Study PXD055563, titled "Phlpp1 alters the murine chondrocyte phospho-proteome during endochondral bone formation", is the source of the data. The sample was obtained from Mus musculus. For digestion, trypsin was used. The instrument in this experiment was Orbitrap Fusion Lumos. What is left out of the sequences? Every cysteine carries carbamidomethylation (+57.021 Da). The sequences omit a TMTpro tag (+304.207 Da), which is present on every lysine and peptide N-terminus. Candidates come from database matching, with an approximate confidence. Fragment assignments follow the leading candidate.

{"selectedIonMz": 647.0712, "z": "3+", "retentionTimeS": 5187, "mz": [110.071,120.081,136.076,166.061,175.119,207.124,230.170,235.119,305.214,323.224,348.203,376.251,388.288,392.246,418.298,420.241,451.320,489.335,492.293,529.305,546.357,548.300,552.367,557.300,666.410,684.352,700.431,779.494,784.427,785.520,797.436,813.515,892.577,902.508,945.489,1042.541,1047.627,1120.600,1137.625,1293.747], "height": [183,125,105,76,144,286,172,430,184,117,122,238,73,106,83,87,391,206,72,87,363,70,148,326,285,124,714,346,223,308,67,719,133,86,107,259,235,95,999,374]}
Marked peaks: 451.320 (y1 +K), 552.367 (y2 +T), 666.410 (y3 +N), 779.494 (y4 +I), 892.577 (y5 +I), 376.251 (b1 +A), 489.335 (b2 +L), 546.357 (b3 +G), 700.431 (b5 +PG), 813.515 (b6 +I), 1047.627 (b8 +PH), 785.520 (a6), 207.124 (internal PH-CO), 235.119 (internal PH), 348.203 (internal IPH), 110.071 (imm(H)), 305.214 (cleaved tag)
Peptide: ALGPGIPHIINTK [0.99]
Chemical formula: C77[13C]14H153N19[15N]4O22; Order taken from the database: P4-G5, P7-H8